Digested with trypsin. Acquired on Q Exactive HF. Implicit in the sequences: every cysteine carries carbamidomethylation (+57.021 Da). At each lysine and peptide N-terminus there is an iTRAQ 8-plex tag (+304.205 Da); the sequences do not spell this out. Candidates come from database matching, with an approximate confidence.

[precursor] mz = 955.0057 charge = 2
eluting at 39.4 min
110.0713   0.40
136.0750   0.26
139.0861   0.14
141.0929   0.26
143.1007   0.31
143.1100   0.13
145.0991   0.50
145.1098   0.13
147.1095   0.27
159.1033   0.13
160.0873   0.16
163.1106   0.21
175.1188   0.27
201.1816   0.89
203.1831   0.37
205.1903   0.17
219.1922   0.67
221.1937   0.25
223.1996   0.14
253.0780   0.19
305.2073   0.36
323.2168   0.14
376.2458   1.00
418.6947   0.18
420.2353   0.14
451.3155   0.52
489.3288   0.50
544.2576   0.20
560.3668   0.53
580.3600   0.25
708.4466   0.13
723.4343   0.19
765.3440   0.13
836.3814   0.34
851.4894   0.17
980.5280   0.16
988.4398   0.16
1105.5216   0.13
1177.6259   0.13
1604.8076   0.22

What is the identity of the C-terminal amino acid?
Lysine, written K.

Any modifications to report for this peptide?
No, none to report.

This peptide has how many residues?
It has 11 residues.

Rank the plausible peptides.
1) ALAYQEFSDEK (prob. 99%)

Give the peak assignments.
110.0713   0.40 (n/a)
136.0750   0.26 (imm(Y))
139.0861   0.14 (n/a)
141.0929   0.26 (n/a)
143.1007   0.31 (n/a)
143.1100   0.13 (n/a)
145.0991   0.50 (n/a)
145.1098   0.13 (n/a)
147.1095   0.27 (n/a)
159.1033   0.13 (n/a)
160.0873   0.16 (n/a)
163.1106   0.21 (n/a)
175.1188   0.27 (n/a)
201.1816   0.89 (n/a)
203.1831   0.37 (n/a)
205.1903   0.17 (n/a)
219.1922   0.67 (n/a)
221.1937   0.25 (n/a)
223.1996   0.14 (n/a)
253.0780   0.19 (n/a)
305.2073   0.36 (n/a)
323.2168   0.14 (n/a)
376.2458   1.00 (b1)
418.6947   0.18 (n/a)
420.2353   0.14 (n/a)
451.3155   0.52 (y1)
489.3288   0.50 (b2)
544.2576   0.20 (n/a)
560.3668   0.53 (b3)
580.3600   0.25 (y2)
708.4466   0.13 (n/a)
723.4343   0.19 (b4)
765.3440   0.13 (n/a)
836.3814   0.34 (n/a)
851.4894   0.17 (b5)
980.5280   0.16 (b6)
988.4398   0.16 (n/a)
1105.5216   0.13 (n/a)
1177.6259   0.13 (n/a)
1604.8076   0.22 (n/a)

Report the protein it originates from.
F-box only protein 18 (C7M84_006546, A0A423TEM4), residues 324 to 334.

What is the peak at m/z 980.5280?
It is b6 at m/z 980.5280: the first 6 residues (ALAYQE), charge 1+.